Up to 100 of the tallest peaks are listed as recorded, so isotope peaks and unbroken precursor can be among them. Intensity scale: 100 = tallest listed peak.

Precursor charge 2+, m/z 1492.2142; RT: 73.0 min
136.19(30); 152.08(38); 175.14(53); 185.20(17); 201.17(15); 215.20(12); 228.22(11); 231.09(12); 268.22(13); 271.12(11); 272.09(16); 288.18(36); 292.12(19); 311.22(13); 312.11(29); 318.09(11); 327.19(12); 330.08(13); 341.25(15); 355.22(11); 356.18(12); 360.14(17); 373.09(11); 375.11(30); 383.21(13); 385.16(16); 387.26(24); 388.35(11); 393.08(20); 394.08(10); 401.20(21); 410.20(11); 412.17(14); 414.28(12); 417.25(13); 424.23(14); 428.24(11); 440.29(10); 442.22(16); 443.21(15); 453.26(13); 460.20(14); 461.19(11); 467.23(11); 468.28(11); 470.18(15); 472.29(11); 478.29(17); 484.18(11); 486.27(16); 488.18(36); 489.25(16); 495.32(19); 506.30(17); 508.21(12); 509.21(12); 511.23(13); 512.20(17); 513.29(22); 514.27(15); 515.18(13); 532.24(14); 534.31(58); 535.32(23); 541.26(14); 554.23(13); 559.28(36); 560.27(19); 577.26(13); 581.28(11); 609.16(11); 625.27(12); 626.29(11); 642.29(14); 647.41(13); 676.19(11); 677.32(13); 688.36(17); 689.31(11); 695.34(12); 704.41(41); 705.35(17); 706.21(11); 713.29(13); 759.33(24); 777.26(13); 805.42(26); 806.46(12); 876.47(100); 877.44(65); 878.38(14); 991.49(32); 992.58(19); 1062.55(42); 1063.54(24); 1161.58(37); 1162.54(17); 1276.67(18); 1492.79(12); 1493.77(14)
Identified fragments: {"175.14": "y1", "288.18": "y2", "387.26": "y3", "534.31": "y4", "647.41": "y5", "704.41": "y6", "805.42": "y7", "876.47": "y8", "991.49": "y9", "1062.55": "y10", "1161.58": "y11", "1276.67": "y12", "292.12": "b3", "393.08": "b4", "506.30": "b5", "577.26": "b6", "777.26": "b8", "271.12": "y2-NH3", "375.11": "b4-H2O", "488.18": "b5-H2O", "559.28": "b6-H2O", "759.33": "b8-H2O", "478.29": "a5", "489.25": "b5-H2O isotope", "535.32": "y4 isotope", "705.35": "y6 isotope", "806.46": "y7 isotope", "877.44": "y8 isotope", "992.58": "y9 isotope", "1063.54": "y10 isotope", "1162.54": "y11 isotope"}
Peptide: SGM(ox)TLAEALGNAEGM(ox)NQDVADATGIFVIR - 0.99
Mods: oxidation on M3 and oxidation on M15; Mass error: +2.5 ppm; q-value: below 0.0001; Protein match: Putative polysaccharide export protein GfcE (gfcE, P0A933); Residues: 274-302; Protein's organism: Escherichia coli; Order taken from the database: S1-M3, E7-A8, L9-Q17

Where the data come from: In terms of species, the sample is from Escherichia coli. Conditions of this sample: material: cell pellet; medium: Mueller-Hinton II broth; time: overnight culture. Enzyme used for proteolysis: trypsin. Spectra from Orbitrap Fusion Lumos, fragmentation method HCD. Fragment masses are of low resolution, good to about 0.5 m/z.